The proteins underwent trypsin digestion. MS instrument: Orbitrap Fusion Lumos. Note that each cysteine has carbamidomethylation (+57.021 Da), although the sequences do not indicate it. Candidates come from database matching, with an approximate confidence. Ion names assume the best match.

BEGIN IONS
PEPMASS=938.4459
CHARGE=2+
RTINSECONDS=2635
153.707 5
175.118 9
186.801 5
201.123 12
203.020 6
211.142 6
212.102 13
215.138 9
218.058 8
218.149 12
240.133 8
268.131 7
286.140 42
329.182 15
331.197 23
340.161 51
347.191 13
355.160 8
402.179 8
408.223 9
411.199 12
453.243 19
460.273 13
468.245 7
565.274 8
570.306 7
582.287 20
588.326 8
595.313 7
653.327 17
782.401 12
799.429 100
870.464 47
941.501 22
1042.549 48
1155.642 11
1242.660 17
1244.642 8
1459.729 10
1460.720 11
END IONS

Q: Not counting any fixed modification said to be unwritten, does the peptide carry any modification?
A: None to report.

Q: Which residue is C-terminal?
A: Lysine [K].

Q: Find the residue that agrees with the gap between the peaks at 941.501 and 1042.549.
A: Spacing 101.048 -> threonine (T), residue mass 101.048.

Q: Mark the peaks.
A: 218.149 = y2 | 347.191 = y3 | 460.273 = y4 | 588.326 = y5 | 799.429 = y7 | 870.464 = y8 | 941.501 = y9 | 1042.549 = y10 | 1155.642 = y11 | 1242.660 = y12 | 1459.729 = y14 | 286.140 = b3 | 201.123 = y2-17 | 329.182 = y3-18 | 782.401 = y7-17 | 268.131 = b3-18 | 212.102 = PN internal | 215.138 = IT internal | 218.058 = GC internal | 240.133 = AAP internal | 340.161 = PNQ internal | 411.199 = APNQ internal | 453.243 = PNQI internal | 582.287 = PNQIE internal | 653.327 = PNQIEA internal | 1460.720 = y14 iso1

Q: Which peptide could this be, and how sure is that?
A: GDLMGCSITAAPNQIEAK
Posterior probability: 90%